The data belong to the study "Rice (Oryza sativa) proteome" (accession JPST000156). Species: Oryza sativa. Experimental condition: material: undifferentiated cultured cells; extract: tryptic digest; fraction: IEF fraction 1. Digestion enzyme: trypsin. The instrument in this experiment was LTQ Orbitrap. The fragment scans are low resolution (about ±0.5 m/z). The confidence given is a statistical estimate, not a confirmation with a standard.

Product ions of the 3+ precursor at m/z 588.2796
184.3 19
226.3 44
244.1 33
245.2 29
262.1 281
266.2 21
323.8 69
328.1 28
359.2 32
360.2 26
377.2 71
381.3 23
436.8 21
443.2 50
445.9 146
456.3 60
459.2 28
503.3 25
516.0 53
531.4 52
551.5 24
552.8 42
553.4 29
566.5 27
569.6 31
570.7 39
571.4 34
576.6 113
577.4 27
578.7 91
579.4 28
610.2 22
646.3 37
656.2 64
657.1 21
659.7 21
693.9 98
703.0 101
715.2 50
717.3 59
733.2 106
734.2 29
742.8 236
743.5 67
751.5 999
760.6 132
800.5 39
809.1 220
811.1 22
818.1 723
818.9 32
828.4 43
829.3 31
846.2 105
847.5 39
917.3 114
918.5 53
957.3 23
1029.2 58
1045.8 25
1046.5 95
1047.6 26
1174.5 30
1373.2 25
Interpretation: KDDSVSTIAEKPDDDK (prob. 99%)
Molecular formula: C72H119N19O32 | Bond coverage: 9 of 15 | Organism: Oryza sativa | Neutral mass: 1761.817 Da | Order not shown by the fragments: V5-T7, I8-E10, P12-D13, D15-K16
Fragment annotation: 262.1 is y2, 377.2 is y3, 445.9 is b4, 578.7 is b11-H2O^2, 693.9 is b13^2 or y13-H2O^2, 703.0 is y13^2, 715.2 is b7-H2O, 717.3 is y6, 733.2 is b7, 734.2 is b7 M+1, 742.8 is b14-NH3^2 or b14-H2O^2, 751.5 is b14^2, 760.6 is y14^2, 809.1 is b15^2 or y15-H2O^2, 818.1 is y15^2, 846.2 is y7 or b8, 917.3 is y8 or b9, 1046.5 is b10, 1047.6 is b10 M+1, 1174.5 is b11